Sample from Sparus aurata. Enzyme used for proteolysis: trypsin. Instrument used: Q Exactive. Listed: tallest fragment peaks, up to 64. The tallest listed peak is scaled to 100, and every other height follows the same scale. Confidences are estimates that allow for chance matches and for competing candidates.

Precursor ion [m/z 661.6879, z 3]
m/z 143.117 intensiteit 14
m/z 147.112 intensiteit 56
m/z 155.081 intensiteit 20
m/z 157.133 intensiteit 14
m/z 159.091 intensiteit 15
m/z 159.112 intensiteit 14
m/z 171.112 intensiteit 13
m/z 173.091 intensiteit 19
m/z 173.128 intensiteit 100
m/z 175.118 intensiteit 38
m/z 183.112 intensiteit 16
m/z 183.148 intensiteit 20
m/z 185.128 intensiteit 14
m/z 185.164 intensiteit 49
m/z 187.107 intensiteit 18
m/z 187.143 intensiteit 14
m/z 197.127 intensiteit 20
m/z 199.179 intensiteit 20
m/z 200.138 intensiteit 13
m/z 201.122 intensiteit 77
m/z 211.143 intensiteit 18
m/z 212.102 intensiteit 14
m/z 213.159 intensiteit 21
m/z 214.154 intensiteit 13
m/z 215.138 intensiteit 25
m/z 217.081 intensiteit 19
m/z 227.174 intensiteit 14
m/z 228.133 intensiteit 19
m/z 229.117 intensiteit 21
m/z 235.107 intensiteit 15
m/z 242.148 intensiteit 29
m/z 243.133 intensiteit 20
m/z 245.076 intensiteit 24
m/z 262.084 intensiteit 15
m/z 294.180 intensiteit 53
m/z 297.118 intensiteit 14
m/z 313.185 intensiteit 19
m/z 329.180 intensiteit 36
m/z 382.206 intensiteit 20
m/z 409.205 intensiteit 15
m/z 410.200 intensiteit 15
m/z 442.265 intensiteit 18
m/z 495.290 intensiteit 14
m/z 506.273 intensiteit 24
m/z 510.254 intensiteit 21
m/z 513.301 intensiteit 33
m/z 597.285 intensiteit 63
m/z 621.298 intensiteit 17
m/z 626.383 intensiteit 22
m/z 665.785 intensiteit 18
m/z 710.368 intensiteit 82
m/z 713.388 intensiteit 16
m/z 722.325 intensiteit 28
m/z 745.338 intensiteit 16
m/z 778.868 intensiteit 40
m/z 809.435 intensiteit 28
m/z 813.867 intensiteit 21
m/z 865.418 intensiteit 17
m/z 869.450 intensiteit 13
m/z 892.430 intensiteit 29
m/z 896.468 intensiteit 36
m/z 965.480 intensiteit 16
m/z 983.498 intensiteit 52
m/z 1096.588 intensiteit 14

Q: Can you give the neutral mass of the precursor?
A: Take the m/z, subtract 1.00728, multiply what remains by 3, and you get 1982.042 Da.

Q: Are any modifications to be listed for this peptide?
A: Reportable modification: yes; carbamidomethylation on C8.

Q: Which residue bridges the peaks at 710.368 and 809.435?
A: The gap equals 99.067 and corresponds to valine (V), which has a residue mass of 99.068.

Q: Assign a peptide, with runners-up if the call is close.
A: TVQLAITC(+57.02)LSSVLSTDFK (very strong, 99%)

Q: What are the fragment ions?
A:
147.112 y(1)
157.133 LA-28 internal
159.112 SV-28 internal
173.128 a(2)
183.112 b(2)-18
185.128 LA internal
185.164 VL-28 internal
187.107 SV internal
187.143 IT-28 internal
197.127 IT-18 internal
200.138 VQ-28 internal
201.122 b(2)
213.159 VL internal
214.154 QL-28 internal
215.138 IT internal
217.081 TD internal
228.133 VQ internal
242.148 QL internal
262.084 TC(+57.02) internal
294.180 y(2)
313.185 QLA internal
329.180 b(3)
409.205 y(3)
442.265 b(4)
495.290 b(5)-18
510.254 y(4)
513.301 b(5)
597.285 y(5)
626.383 b(6)
710.368 y(6)
809.435 y(7)
869.450 b(8)-18
896.468 y(8)
965.480 y(9)-18
983.498 y(9)
1096.588 y(10)

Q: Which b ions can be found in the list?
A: b2, b3, b4, b5 and b6.